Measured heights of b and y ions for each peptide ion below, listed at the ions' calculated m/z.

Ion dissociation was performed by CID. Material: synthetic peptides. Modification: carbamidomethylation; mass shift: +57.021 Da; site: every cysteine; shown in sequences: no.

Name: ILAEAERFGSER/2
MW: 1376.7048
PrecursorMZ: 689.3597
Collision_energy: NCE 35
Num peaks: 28
227.1754 18 b2
298.2125 9 b3
304.1616 3 y2
376.1959 56 y6(2+)
391.1936 6 y3
392.2216 1 b7(2+)
427.2551 5 b4
440.7172 4 y7(2+)
448.2150 42 y4
476.2358 100 y8(2+)
494.2665 1 b9(2+)
498.2922 4 b5
540.7571 5 y9(2+)
576.2756 28 y10(2+)
595.2834 64 y5
627.3348 9 b6
632.8177 32 y11(2+)
751.3846 27 y6
783.4359 31 b7
880.4272 3 y7
930.5043 11 b8
951.4643 5 y8
987.5258 8 b9
1074.5579 13 b10
1080.5068 2 y9
1151.5439 5 y10
1203.6005 94 b11
1264.6281 1 y11

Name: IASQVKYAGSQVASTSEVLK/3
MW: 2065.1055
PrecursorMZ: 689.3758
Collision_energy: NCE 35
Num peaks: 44
260.1969 4 y2
272.1605 1 b3
288.1736 1 y5(2+)
314.1949 1 b6(2+)
359.2653 3 y3
382.2134 1 y7(2+)
400.2191 3 b4
431.2451 1 b8(2+)
459.7558 1 b9(2+)
467.2662 3 y9(2+)
488.3079 10 y4
499.2875 11 b5
503.2718 1 b10(2+)
531.2955 5 y10(2+)
567.3011 25 b11(2+)
574.8115 3 y11(2+)
575.3399 19 y5
603.3223 18 y12(2+)
616.8353 51 b12(2+)
627.3824 8 b6
652.3539 48 b13(2+)
676.3876 15 y6
720.3724 1 y14(2+)
746.3937 7 b15(2+)
763.4196 57 y7
784.4199 6 y15(2+)
789.9097 19 b16(2+)
790.4457 19 b7
833.9542 3 y16(2+)
834.4567 100 y8
854.4310 4 b17(2+)
861.4828 18 b8
897.9835 2 y17(2+)
903.9653 8 b18(2+)
918.5043 19 b9
933.5251 20 y9
941.4995 25 y18(2+)
960.5073 28 b19(2+)
1005.5364 5 b10
1061.5837 2 y10
1133.5950 4 b11
1205.6372 1 y12
1232.6633 2 b12
1276.6743 1 y13

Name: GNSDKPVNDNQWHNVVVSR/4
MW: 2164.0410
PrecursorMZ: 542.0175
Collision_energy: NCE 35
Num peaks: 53
172.0717 6 b2
175.1190 2 y1
181.1133 1 y3(2+)
230.6475 4 y4(2+)
259.1037 2 b3
262.1510 3 y2
280.1818 1 y5(2+)
300.1428 1 b6(2+)
332.8506 1 y8(3+)
337.2032 1 y6(2+)
349.6770 1 b7(2+)
361.2194 29 y3
374.1306 1 b4
375.5368 1 y9(3+)
405.7327 3 y7(2+)
406.6985 2 b8(2+)
413.5511 2 y10(3+)
451.8935 2 y11(3+)
460.2878 18 y4
464.2120 2 b9(2+)
489.9078 10 y12(3+)
498.7723 29 y8(2+)
521.2334 6 b10(2+)
522.9305 52 y13(3+)
555.2815 9 y14(3+)
559.3562 3 y5
569.2607 12 b15(3+)
585.2627 7 b11(2+)
597.9798 11 y15(3+)
599.2784 2 b6
602.2836 9 b16(3+)
619.8231 18 y10(2+)
635.3064 1 b17(3+)
664.3170 7 b18(3+)
665.3328 100 y17(3+)
673.3992 3 y6
677.3365 20 y11(2+)
678.3024 6 b12(2+)
698.3468 5 b7
734.3580 13 y12(2+)
746.8318 1 b13(2+)
783.8922 1 y13(2+)
803.8533 3 b14(2+)
810.4581 1 y7
812.3897 1 b8
832.4186 5 y14(2+)
853.3875 11 b15(2+)
896.4661 1 y15(2+)
902.9217 1 b16(2+)
927.4166 1 b9
996.5374 1 y8
997.4955 1 y17(2+)
1041.4596 1 b10

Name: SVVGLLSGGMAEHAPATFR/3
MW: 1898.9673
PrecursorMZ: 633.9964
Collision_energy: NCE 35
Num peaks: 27
187.1077 3 b2
286.1761 5 b3
296.1661 1 y5(2+)
343.1976 3 b4
400.2141 2 y7(2+)
423.2350 1 y3
456.2816 14 b5
464.7354 2 y8(2+)
494.2722 1 y4
500.2540 8 y9(2+)
569.3657 15 b6
591.3250 5 y5
594.2849 20 y11(2+)
622.7957 44 y12(2+)
656.3978 14 b7
662.3621 1 y6
666.3117 100 y13(2+)
703.8585 1 b15(2+)
713.4192 4 b8
722.8537 91 y14(2+)
770.4407 2 b9
789.9009 1 b17(2+)
901.4811 3 b10
928.4636 1 y8
972.5182 1 b11
1101.5609 1 b12
1309.6569 1 b14

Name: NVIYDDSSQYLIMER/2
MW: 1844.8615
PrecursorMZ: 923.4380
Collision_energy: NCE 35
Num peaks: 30
304.1616 10 y2
327.2027 24 b3
435.2020 100 y3
490.2660 8 b4
520.2657 2 y8(2+)
548.2861 68 y4
563.7817 1 y9(2+)
605.2930 6 b5
621.2952 1 y10(2+)
661.3702 36 y5
720.3199 9 b6
760.3403 7 y12(2+)
807.3519 17 b7
816.8823 39 y13(2+)
824.4335 38 y6
866.4166 3 y14(2+)
894.3840 8 b8
952.4921 15 y7
1022.4425 13 b9
1039.5240 24 y8
1126.5562 21 y9
1185.5059 19 b10
1241.5830 25 y10
1298.5900 39 b11
1356.6100 48 y11
1411.6740 76 b12
1519.6733 65 y12
1542.7145 10 b13
1632.7574 13 y13
1671.7571 8 b14

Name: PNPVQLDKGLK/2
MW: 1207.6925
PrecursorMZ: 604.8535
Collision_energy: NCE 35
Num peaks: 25
212.1030 23 b2
260.1969 1 y2
309.1557 2 b3
317.2183 6 y3
337.2158 1 y6(2+)
401.2451 1 y7(2+)
408.2242 4 b4
445.3133 27 y4
450.7793 1 y8(2+)
475.2587 1 b9(2+)
499.3057 66 y9(2+)
531.8007 3 b10(2+)
536.2827 4 b5
556.3271 22 y10(2+)
560.3402 6 y5
649.3668 3 b6
673.4243 8 y6
764.3937 22 b7
801.4828 16 y7
892.4887 4 b8
900.5513 5 y8
949.5101 1 b9
997.6041 100 y9
1062.5942 16 b10
1111.6470 1 y10

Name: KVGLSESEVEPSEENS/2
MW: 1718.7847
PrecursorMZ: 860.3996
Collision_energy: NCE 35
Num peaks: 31
285.1921 1 b3
349.1354 1 y3
398.2762 1 b4
478.1780 1 y4
485.3082 1 b5
529.7719 1 b10(2+)
565.2100 1 y5
578.2982 1 b11(2+)
614.3508 4 b6
621.8143 1 b12(2+)
662.2628 75 y6
686.3356 3 b13(2+)
701.3828 3 b7
750.8569 8 b14(2+)
791.3054 25 y7
807.8783 14 b15(2+)
830.4254 8 b8
890.3738 4 y8
929.4938 42 b9
1019.4164 2 y9
1058.5364 100 b10
1106.4484 2 y10
1155.5892 2 b11
1235.4910 1 y11
1242.6212 4 b12
1322.5231 2 y12
1371.6638 8 b13
1435.6071 1 y13
1492.6285 1 y14
1500.7064 5 b14
1591.6970 1 y15

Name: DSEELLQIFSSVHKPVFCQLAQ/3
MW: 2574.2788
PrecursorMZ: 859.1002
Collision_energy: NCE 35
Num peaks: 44
331.1976 1 y3
332.1089 1 b3
459.2562 1 y4
461.1514 3 b4
574.2355 6 b5
614.3188 2 y10(2+)
619.2868 3 y5
663.8530 1 y11(2+)
687.3196 8 b6
707.3690 9 y12(2+)
743.3646 2 b13(2+)
750.8850 14 y13(2+)
766.3552 4 y6
807.4121 1 b14(2+)
815.3781 6 b7
824.4193 18 y14(2+)
865.4236 1 y7
880.9612 13 y15(2+)
905.4727 8 b16(2+)
928.4622 11 b8
944.9905 29 y16(2+)
962.4764 1 y8
979.0069 8 b17(2+)
1001.5326 40 y17(2+)
1058.0746 24 y18(2+)
1059.0222 13 b18(2+)
1075.5306 6 b9
1090.5714 1 y9
1122.5959 22 y19(2+)
1123.0515 22 b19(2+)
1162.5626 5 b10
1179.5935 44 b20(2+)
1187.1172 7 y20(2+)
1215.1121 100 b21(2+)
1227.6302 1 y10
1230.6332 1 y21(2+)
1249.5947 1 b11
1326.6987 1 y11
1348.6631 1 b12
1413.7307 1 y12
1485.7220 1 b13
1613.8170 1 b14
1809.9381 1 b16
1957.0066 1 b17

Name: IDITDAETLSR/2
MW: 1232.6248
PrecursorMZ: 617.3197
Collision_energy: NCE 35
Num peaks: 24
175.1190 1 y1
229.1183 15 b2
262.1510 20 y2
303.1663 1 y5(2+)
338.6848 1 y6(2+)
342.2024 15 b3
375.2350 13 y3
396.1983 1 y7(2+)
443.2500 19 b4
446.7222 1 y8(2+)
476.2827 33 y4
503.2642 26 y9(2+)
558.2770 17 b5
605.3253 36 y5
629.3141 7 b6
676.3624 41 y6
758.3567 15 b7
791.3893 72 y7
859.4044 7 b8
892.4371 100 y8
972.4884 12 b9
1005.5211 50 y9
1059.5204 4 b10
1120.5481 10 y10

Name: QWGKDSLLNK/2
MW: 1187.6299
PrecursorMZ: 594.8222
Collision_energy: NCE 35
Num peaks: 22
261.1557 20 y2
287.6816 15 y5(2+)
308.1479 6 b5(2+)
315.1452 28 b2
345.1951 10 y6(2+)
351.6639 2 b6(2+)
372.1666 13 b3
374.2398 24 y3
464.7480 8 b8(2+)
487.3239 13 y4
521.7695 39 b9(2+)
530.7929 32 y9(2+)
574.3559 100 y5
615.2885 3 b5
689.3828 27 y6
702.3206 19 b6
815.4046 17 b7
817.4778 47 y7
874.4993 70 y8
928.4887 42 b8
1042.5316 20 b9
1060.5786 14 y9

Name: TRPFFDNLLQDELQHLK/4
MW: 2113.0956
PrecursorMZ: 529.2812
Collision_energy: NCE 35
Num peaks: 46
178.1080 1 b3(2+)
199.1315 1 y3(2+)
213.4710 1 y5(3+)
251.6423 1 b4(2+)
256.4852 1 y6(3+)
258.1561 5 b2
260.1969 1 y2
263.1608 1 y4(2+)
319.7029 1 y5(2+)
325.1765 13 b5(2+)
337.5137 1 y8(3+)
355.2088 1 b3
375.2084 4 y9(3+)
382.6899 7 b6(2+)
384.2242 1 y6(2+)
397.2558 1 y3
412.9031 3 y10(3+)
439.7114 11 b7(2+)
441.7376 4 y7(2+)
489.2597 7 y12(3+)
496.2534 34 b8(2+)
502.2773 12 b4
505.7669 26 y8(2+)
552.7955 5 b9(2+)
562.3090 100 y9(2+)
587.3053 1 y14(3+)
618.8510 16 y10(2+)
618.9760 16 b15(3+)
619.6562 8 y15(3+)
638.3984 2 y5
649.3456 5 b5
671.6899 3 y16(3+)
674.3383 1 b11(2+)
675.8724 22 y11(2+)
733.3859 22 y12(2+)
764.3726 3 b6
767.4410 1 y6
806.9201 2 y13(2+)
859.4308 1 b14(2+)
878.4155 4 b7
880.4543 1 y14(2+)
882.4680 1 y7
927.9603 1 b15(2+)
984.5023 1 b16(2+)
991.4996 1 b8
1010.5266 1 y8

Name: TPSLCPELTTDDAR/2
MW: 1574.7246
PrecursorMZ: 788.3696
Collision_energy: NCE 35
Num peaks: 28
246.1561 7 y2
286.1397 1 b3
361.1830 4 y3
396.1983 1 y7(2+)
399.2238 4 b4
476.2100 1 y4
509.2460 2 y9(2+)
559.2545 10 b5
577.2576 4 y5
589.2614 9 y10(2+)
645.8033 1 y11(2+)
656.3073 1 b6
678.3053 11 y6
689.3194 2 y12(2+)
737.8458 9 y13(2+)
791.3893 1 y7
898.4339 2 b8
920.4319 3 y8
999.4816 3 b9
1017.4847 100 y9
1100.5293 1 b10
1177.5154 37 y10
1215.5562 3 b11
1290.5995 6 y11
1330.5831 12 b12
1377.6315 6 y12
1401.6202 1 b13
1474.6842 1 y13